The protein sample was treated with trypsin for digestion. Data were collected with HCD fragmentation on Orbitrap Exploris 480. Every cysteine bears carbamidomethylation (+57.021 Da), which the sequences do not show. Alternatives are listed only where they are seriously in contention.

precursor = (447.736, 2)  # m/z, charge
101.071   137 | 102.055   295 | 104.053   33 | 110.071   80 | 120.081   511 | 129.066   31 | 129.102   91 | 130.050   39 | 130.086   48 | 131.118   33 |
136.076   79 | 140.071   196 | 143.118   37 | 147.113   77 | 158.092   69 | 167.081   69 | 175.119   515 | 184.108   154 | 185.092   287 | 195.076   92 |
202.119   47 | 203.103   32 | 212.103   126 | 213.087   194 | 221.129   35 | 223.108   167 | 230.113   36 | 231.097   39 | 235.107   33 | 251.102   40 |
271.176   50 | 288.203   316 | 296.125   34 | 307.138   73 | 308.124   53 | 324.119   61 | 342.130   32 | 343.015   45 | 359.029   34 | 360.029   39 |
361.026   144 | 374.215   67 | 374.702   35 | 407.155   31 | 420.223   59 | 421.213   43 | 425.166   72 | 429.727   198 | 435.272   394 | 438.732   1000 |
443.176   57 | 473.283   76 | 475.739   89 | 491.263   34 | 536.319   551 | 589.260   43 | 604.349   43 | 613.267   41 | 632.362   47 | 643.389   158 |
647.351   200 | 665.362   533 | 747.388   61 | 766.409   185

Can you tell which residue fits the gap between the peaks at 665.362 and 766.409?
Gap 101.047: threonine (T), residue mass 101.048.

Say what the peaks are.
{"438.732": "p-H2O++", "536.319": "y4", "665.362": "y5", "175.119": "y1", "120.081": "imm(F)", "435.272": "y3", "288.203": "y2", "102.055": "imm(E)", "647.351": "y5-H2O", "213.087": "b2-NH3", "766.409": "y6", "101.071": "a1", "212.103": "b2-H2O", "158.092": "y1-NH3", "443.176": "b4-NH3", "271.176": "y2-NH3", "202.119": "a2", "589.260": "b5-H2O", "231.097": "TE internal", "230.113": "b2", "374.702": "y6-H2O++", "203.103": "TE-CO internal", "342.130": "b3-NH3"}

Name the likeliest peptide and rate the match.
QTETFLR, 99%

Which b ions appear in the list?
b2.

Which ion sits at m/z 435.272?
m/z 435.272 corresponds to y3, i.e. the last 3 residues (FLR), charge 1+.

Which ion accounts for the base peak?
Assignment for m/z 438.732: p-H2O++, i.e. the whole peptide after loss of water.

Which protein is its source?
Catalase (C0Q92_09010, A0A8G1ZU05, Streptomyces albidoflavus), residues 85 to 91 (other genes whose proteins hold it: 3).